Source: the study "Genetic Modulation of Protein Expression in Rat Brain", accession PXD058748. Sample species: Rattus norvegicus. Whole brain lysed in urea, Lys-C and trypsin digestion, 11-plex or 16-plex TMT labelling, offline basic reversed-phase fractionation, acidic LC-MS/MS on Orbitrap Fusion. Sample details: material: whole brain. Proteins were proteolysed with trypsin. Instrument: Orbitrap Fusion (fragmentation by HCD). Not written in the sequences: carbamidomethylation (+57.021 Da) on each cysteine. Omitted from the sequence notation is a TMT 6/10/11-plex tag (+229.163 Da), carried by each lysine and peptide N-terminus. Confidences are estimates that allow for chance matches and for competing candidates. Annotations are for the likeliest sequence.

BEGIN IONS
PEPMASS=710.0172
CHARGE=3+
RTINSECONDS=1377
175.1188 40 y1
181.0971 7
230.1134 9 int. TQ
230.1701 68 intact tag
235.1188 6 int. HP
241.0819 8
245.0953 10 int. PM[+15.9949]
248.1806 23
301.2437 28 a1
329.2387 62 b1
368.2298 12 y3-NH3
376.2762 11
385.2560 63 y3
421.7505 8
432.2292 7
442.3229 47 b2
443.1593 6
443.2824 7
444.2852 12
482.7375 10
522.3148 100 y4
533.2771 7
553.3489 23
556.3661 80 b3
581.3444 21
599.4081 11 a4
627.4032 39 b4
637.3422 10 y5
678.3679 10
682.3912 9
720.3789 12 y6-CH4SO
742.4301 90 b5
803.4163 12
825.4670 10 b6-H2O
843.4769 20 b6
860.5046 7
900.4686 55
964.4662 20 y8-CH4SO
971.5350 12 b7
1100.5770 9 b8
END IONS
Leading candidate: VLNADTQEPM[+15.9949]M[+15.9949]DHPLR, 0.99
Modified residues: oxidation on M10 and oxidation on M11
Calculated mass: 2127.0292 Da
Bond coverage: 12 of 15
Protein: Amyloid-beta A4 precursor protein-binding family A member 1 (Apba1, O35430)
Residues: 530-545
Organism: Rattus norvegicus
Observed mass: 2127.030 Da
Order not fixed by the main ion series: P9-M11, P14-L15